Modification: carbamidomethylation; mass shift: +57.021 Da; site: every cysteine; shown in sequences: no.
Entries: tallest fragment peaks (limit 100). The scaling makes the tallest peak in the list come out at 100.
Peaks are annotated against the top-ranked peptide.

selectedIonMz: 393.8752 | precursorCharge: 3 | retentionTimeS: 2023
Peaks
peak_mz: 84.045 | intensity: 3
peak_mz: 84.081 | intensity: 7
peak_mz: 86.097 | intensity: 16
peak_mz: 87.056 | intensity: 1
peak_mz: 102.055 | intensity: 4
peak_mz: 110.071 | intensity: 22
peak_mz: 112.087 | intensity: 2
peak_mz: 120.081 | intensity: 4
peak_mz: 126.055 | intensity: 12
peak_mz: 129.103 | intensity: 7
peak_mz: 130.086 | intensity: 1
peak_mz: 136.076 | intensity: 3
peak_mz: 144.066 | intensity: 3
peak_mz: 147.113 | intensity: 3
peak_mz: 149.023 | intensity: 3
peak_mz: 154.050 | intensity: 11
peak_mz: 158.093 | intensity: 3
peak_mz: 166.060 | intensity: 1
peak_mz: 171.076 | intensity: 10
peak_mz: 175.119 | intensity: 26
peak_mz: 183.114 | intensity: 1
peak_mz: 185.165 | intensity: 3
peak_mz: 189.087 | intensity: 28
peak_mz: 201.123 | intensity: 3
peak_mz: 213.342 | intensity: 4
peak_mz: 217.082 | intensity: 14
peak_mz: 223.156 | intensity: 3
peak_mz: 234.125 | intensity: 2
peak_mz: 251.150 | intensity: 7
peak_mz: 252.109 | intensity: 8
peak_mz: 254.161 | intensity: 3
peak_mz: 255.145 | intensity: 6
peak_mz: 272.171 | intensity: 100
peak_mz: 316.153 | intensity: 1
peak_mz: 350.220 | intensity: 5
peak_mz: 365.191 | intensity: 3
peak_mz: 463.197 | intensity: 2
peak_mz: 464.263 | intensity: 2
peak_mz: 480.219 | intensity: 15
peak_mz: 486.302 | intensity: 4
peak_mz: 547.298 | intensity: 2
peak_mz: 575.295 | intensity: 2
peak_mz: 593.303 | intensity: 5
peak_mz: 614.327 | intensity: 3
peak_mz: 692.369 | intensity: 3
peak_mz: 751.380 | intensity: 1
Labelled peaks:
ion	m/z
y1	175.119
y2	272.171
y5	614.327
y6	751.380
b2	217.082
b3	316.153
y1-17	158.093
y2-18	254.161
y2-17	255.145
a2	189.087
LH-28 internal	223.156
LH internal	251.150
HN internal	252.109
VLH internal	350.220
LHN internal	365.191
VLHN internal	464.263
HNID internal	480.219
imm E-18	84.045
imm L/I	86.097
imm N	87.056
imm E	102.055
imm H	110.071
imm R-17	112.087
Shortlist:
1) SEVLHNIDPR [99%]
Chemical formula: C50H82N16O17 | Share of listed intensity explained: 74% | Bond coverage: 6 of 9 | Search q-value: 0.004 | Precursor neutral mass: 1178.604 Da | Order not fixed by the main ion series: S1-E2, N6-D8

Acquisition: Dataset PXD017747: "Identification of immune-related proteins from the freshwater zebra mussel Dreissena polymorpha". Taxon: Dreissena polymorpha. Digest: trypsin. The peptides were measured on Q Exactive HF.